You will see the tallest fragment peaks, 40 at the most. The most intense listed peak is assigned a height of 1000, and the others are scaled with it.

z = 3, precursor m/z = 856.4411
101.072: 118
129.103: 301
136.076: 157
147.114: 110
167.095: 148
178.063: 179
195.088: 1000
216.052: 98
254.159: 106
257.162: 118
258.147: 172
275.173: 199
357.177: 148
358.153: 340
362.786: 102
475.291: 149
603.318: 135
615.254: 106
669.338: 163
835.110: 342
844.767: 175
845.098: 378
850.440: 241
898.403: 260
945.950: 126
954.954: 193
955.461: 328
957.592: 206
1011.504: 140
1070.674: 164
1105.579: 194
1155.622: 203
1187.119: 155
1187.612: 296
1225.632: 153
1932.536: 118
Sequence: GHYQEIM(+15.99)EQLDHLNALLASIQK
Probability: 0.90
PTMs: oxidation on M7
Mass error: +6.4 ppm
Explained intensity: 73%
Backbone bonds with an ion: 10 of 21
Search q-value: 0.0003
Protein: Metallo-beta-lactamase family protein (SAMN02745219_00658, A0A1M6CFG6)
Location: 496-517
Precursor neutral mass: 2566.301 Da
Peak annotations:
* 101.07 = Q immonium
* 129.10 = y1-H2O
* 136.08 = Y immonium
* 147.11 = y1
* 167.10 = a2
* 195.09 = b2
* 257.16 = y2-H2O
* 258.15 = y2-NH3
* 275.17 = y2
* 357.18 = int(QLD)
* 358.15 = b3
* 475.29 = y4
* 615.25 = b5
* 835.11 = p-CH4SO³⁺
* 850.44 = p-H2O³⁺
* 898.40 = b15²⁺
* 945.95 = b16-H2O²⁺
* 954.95 = b16²⁺
* 955.46 = b16²⁺+i
* 1011.50 = b17²⁺
* 1070.67 = y10
* 1105.58 = y19²⁺
* 1187.12 = y20²⁺
* 1187.61 = y20²⁺+i

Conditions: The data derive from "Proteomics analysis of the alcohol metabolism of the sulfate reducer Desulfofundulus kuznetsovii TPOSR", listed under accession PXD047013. The specimen is from Desulfofundulus sp. TPOSR. Recorded for this sample: strain: TPOSR (DSM 110707); genome: GCF_011393055.1; material: cells; treatment: lactate (20 mM) as electron donor; time: mid-exponential phase. The digestion used trypsin. Spectra were recorded on Orbitrap Exploris 480 using HCD fragmentation.